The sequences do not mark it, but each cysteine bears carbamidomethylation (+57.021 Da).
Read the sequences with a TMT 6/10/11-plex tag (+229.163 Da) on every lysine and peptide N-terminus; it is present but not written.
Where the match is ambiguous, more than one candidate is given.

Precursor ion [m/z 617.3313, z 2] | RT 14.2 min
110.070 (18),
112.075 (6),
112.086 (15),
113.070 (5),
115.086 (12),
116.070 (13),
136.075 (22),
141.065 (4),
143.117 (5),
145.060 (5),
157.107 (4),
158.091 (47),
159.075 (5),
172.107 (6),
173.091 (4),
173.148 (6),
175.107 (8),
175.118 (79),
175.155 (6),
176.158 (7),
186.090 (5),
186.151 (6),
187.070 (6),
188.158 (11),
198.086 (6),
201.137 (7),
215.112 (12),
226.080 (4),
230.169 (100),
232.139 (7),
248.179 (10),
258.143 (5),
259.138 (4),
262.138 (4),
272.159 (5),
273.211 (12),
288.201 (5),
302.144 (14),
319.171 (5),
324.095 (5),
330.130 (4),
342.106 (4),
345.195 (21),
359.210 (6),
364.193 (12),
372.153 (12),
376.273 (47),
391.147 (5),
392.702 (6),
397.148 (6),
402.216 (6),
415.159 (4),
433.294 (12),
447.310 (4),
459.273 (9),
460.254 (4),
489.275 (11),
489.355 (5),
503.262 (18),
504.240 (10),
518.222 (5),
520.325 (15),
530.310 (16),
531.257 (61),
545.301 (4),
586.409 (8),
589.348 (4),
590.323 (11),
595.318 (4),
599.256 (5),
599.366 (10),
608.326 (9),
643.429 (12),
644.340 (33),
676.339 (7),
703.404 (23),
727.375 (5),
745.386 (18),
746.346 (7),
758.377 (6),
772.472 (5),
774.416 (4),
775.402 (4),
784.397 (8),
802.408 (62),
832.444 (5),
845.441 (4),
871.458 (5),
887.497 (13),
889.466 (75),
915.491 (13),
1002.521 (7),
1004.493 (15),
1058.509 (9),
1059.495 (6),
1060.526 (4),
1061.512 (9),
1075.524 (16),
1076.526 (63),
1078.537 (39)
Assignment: DGEITGLSGR - secure
Modified residues: only the fixed ones; Formula: C48[13C]4H89N14[15N]O19; Matched intensity: 53%; Cleavages seen: 9 of 9; Measured neutral mass: 1232.648 Da; Residues the ladder does not order: none
Annotated peaks: 112.086 immonium R-NH3; 141.065 int(TG-H2O); 145.060 int(SG); 157.107 y1-H2O; 158.091 y1-NH3; 159.075 int(TG); 175.118 y1; 187.070 int(GE); 215.112 y2-NH3; 230.169 tag ion; 232.139 y2; 258.143 int(GLS); 272.159 int(ITG); 302.144 y3-NH3; 319.171 y3; 345.195 b1; 402.216 b2; 489.275 y5; 503.262 a3; 531.257 b3; 590.323 y6; 608.326 prec-H2O^2; 644.340 b4; 703.404 y7; 727.375 b5-H2O; 745.386 b5; 774.416 a6; 784.397 b6-H2O; 802.408 b6; 832.444 y8; 871.458 y9-H2O; 887.497 a7; 889.466 y9; 915.491 b7; 1002.521 b8

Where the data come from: Protein digestion was performed with trypsin. The fragments were produced by HCD.